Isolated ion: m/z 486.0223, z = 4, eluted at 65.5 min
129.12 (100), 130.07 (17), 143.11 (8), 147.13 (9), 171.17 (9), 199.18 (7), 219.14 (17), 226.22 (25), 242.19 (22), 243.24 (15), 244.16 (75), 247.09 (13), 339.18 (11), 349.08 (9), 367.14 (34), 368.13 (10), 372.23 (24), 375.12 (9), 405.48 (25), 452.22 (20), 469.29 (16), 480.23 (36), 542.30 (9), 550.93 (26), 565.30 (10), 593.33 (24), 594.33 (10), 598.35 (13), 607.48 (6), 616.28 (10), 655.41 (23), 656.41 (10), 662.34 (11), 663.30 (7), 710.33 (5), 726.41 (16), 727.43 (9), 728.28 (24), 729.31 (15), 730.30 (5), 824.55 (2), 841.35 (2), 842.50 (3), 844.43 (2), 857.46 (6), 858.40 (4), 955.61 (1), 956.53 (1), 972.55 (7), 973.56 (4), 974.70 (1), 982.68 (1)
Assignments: 129.12 (b2+); 147.13 (y1+); 226.22 (y2-H2O+); 244.16 (y2+); 339.18 (a4+); 349.08 (b4-H2O+); 367.14 (b4+); 368.13 (b4+ M+1); 372.23 (y3+); 405.48 (y11+++); 452.22 (a5+); 480.23 (b5+); 550.93 (y10++); 565.30 (a6+ or y15-H2O+++); 593.33 (b6+); 594.33 (b6+ M+1); 598.35 (y5+); 607.48 (y11++); 655.41 (y6+); 656.41 (y6+ M+1); 710.33 (b7-H2O+); 726.41 (y7+); 727.43 (y7+ M+1); 728.28 (b7+); 729.31 (b7+ M+1); 841.35 (b8+); 857.46 (y8+); 858.40 (y8+ M+1); 972.55 (y9+); 973.56 (y9+ M+1)
Candidate sequences:
  AGTHILC(+31.99)IKDMAGLLKPK	90%
Elemental formula: C85H149N23O24S2
Calculated mass: 1940.0587 Da
Bonds covered: 14 of 17
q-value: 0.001
Observed mass: 1940.060 Da
Order not fixed by the main ion series: A1-G2, T3-H4

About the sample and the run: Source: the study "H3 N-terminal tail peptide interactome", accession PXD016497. Material from Xenopus laevis was analysed. Experimental condition: material: egg extract; extract: biotinylated H3.3 N-terminal tail peptide pull-down, streptavidin beads. Digestion protease: trypsin. Acquisition: HCD on Orbitrap Fusion. Fragment tolerance: 0.5 m/z.